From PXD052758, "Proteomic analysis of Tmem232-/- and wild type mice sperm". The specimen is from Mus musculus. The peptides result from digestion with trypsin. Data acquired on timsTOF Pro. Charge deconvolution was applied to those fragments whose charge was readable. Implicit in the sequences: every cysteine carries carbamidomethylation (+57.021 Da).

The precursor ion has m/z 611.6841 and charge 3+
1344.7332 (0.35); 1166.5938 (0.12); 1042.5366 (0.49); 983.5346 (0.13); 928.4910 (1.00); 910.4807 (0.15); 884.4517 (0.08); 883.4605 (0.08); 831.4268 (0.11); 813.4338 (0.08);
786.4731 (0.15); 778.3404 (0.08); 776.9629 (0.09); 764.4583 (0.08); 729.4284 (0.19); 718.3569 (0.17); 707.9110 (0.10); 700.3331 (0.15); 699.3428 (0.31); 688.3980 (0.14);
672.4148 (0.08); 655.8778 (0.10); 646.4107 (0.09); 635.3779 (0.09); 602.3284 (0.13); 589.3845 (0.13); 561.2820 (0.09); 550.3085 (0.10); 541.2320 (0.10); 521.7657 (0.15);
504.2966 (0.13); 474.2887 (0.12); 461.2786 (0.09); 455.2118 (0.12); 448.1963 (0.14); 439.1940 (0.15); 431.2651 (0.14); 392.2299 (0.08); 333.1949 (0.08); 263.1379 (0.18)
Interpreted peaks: {"y2 +PF": 263.1379, "b4": 439.1940, "b6 +LF": 699.3428, "b8 +LA": 883.4605, "b12": 1344.7332, "b14-H2O++": 776.9629, "int. FLAV": 431.2651}
Assignment: HSDVLFLAVKPHIIPF - 0.70; alternatively something unlisted - 0.30